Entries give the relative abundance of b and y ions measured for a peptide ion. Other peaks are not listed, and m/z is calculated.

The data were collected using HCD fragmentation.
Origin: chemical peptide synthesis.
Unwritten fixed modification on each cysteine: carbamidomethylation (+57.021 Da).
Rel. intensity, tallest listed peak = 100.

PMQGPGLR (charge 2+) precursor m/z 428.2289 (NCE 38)
[175.119,94] y1; [229.101,21] b2; [442.277,24] y4; [499.299,80] y5; [627.357,82] y6;
[758.398,100] y7

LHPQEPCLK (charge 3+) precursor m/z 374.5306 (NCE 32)
[147.113,53] y1; [251.150,100] b2; [260.197,43] y2; [348.203,10] b3; [420.228,40] y3;
[476.262,26] b4; [517.280,59] y4; [605.304,8] b5

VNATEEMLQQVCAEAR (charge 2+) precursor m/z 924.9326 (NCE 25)
[175.119,13] y1; [214.119,16] b2; [246.156,27] y2; [285.156,12] b3; [375.199,21] y3;
[386.203,6] b4; [446.236,30] y4; [515.246,7] b5; [606.266,87] y5; [644.289,18] b6;
[705.335,49] y6; [775.329,29] b7; [818.377,13] y14++; [833.393,74] y7; [888.413,31] b8;
[961.452,100] y8; [1016.472,18] b9; [1074.536,67] y9; [1144.530,22] b10; [1205.577,40] y10;
[1243.599,19] b11; [1334.619,32] y11; [1463.662,13] y12

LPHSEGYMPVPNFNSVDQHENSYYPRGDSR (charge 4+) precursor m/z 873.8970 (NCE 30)
[175.119,9] y1; [211.144,5] b2; [262.151,100] y2; [348.203,10] b3; [434.199,4] y4;
[458.205,4] b8++; [506.731,6] b9++; [564.278,5] b5; [575.252,3] y14+++; [607.781,4] y10++;
[608.275,6] y15+++; [621.299,3] b6; [637.286,4] y16+++; [672.302,10] y11++; [687.353,4] y6;
[740.832,10] y12++; [762.337,4] y19+++; [784.362,31] b7; [794.688,20] y20+++; [804.861,43] y13++;
[862.375,30] y14++; [911.909,14] y15++; [915.403,72] b8; [955.425,44] y16++; [1012.446,29] y17++;
[1012.456,29] b9; [1085.980,20] y18++; [1100.512,5] y9; [1111.524,32] b10; [1143.002,13] y19++;
[1191.528,44] y20++; [1214.555,3] y10; [1289.589,8] y22++

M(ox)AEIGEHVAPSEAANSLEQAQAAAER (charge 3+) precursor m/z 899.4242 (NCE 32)
[175.119,34] y1; [219.080,31] b2; [304.162,16] y2; [323.169,2] y6++; [348.122,36] b3;
[375.199,32] y3; [392.668,2] b7++; [442.203,2] b8++; [446.236,42] y4; [461.206,10] b4;
[477.721,7] b9++; [517.273,50] y5; [526.247,2] b10++; [569.763,3] b11++; [634.285,21] b12++;
[645.331,58] y6; [669.803,26] b13++; [705.322,10] b14++; [716.369,75] y7; [762.343,5] b15++;
[784.329,17] b7; [805.859,18] b16++; [823.392,2] y16++; [844.427,76] y8; [883.398,28] b8;
[926.923,2] b18++; [954.435,71] b9; [956.972,2] y19++; [973.470,100] y9; [1051.488,2] b10;
[1086.554,36] y10; [1173.586,29] y11; [1267.562,10] b12; [1287.629,23] y12; [1338.599,12] b13;
[1358.666,9] y13; [1409.637,10] b14; [1429.703,2] y14; [1523.679,4] b15; [1610.712,2] b16

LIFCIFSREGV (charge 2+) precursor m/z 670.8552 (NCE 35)
[118.086,3] y1; [175.108,2] y2; [227.175,53] b2; [304.150,2] y3; [374.244,7] b3;
[460.251,10] y4; [534.274,4] b4; [547.283,33] y5; [694.352,97] y6; [807.436,81] y7;
[967.467,64] y8; [1037.560,2] b8; [1114.535,100] y9; [1227.619,6] y10

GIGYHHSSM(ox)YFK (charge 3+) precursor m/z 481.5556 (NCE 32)
[147.113,22] y1; [171.113,20] b2; [228.134,3] b3; [264.632,1] b5++; [294.181,19] y2;
[420.193,1] b8++; [457.245,7] y3; [458.205,16] y7++; [493.711,2] b9++; [526.735,40] y8++;
[528.257,1] b5; [575.243,1] b10++; [604.280,3] y4; [608.266,6] y9++; [636.777,100] y10++;
[665.315,1] b6; [691.312,7] y5; [693.319,1] y11++; [778.344,24] y6; [915.403,37] y7;
[986.415,1] b9; [1052.462,2] y8

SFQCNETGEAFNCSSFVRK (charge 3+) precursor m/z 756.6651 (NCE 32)
[147.113,32] y1; [235.108,57] b2; [303.214,20] y2; [363.166,20] b3; [402.282,19] y3;
[499.248,23] y8++; [549.351,18] y4; [572.782,21] y9++; [608.301,24] y10++; [636.383,38] y5;
[701.333,57] y12++; [723.415,82] y6; [751.856,56] y13++; [816.378,30] y14++; [873.399,45] y15++;
[883.445,70] y7; [953.415,55] y16++; [997.488,100] y8; [1144.557,68] y9; [1215.594,80] y10;
[1401.658,49] y12; [1502.706,29] y13

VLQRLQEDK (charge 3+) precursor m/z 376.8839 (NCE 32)
[147.113,90] y1; [213.160,12] b2; [262.140,91] y2; [391.182,12] y3; [394.717,10] y6++;
[458.746,85] y7++; [515.288,100] y8++; [519.241,5] y4; [632.325,12] y5; [916.485,11] y7

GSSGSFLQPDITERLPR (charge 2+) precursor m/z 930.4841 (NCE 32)
[145.061,4] b2; [175.119,28] y1; [232.093,4] b3; [272.172,41] y2; [376.146,10] b5;
[385.256,25] y3; [523.215,14] b6; [541.357,40] y4; [548.809,46] y9++; [612.838,20] y10++;
[636.299,22] b7; [669.380,14] y11++; [742.915,21] y12++; [764.357,27] b8; [771.447,11] y6;
[786.431,17] y13++; [814.941,21] y14++; [858.457,23] y15++; [884.531,100] y7; [901.973,9] y16++;
[976.437,14] b10; [999.558,7] y8; [1089.521,5] b11; [1096.611,79] y9; [1224.670,16] y10;
[1337.754,8] y11; [1475.713,15] b14; [1588.797,6] b15; [1685.849,10] b16

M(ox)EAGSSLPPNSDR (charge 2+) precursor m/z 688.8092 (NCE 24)
[175.119,1] y1; [277.085,14] b2; [290.146,1] y2; [343.167,1] y6++; [348.122,13] b3;
[377.178,2] y3; [405.144,3] b4; [491.221,1] y4; [492.176,5] b5; [550.770,1] y11++;
[579.208,3] b6; [588.274,5] y5; [685.326,100] y6; [692.292,22] b7; [789.345,1] b8;
[798.410,8] y7; [885.442,9] y8; [972.474,5] y9; [1029.496,15] y10; [1100.533,11] y11;
[1202.499,1] b12; [1229.576,1] y12

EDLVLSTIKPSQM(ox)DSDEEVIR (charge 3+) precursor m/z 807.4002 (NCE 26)
[175.119,3] y1; [245.077,22] b2; [288.203,1] y2; [358.161,39] b3; [387.271,2] y3;
[457.229,20] b4; [516.314,1] y4; [555.243,1] y9++; [570.313,5] b5; [645.357,4] y5;
[657.345,2] b6; [711.314,16] y12++; [758.393,1] b7; [760.384,2] y6; [775.362,25] y13++;
[831.904,12] y14++; [847.416,5] y7; [882.428,27] y15++; [925.944,80] y16++; [962.443,4] y8;
[982.486,100] y17++; [1032.020,26] y18++; [1088.562,4] y19++; [1109.478,3] y9; [1421.621,24] y12;
[1549.716,3] y13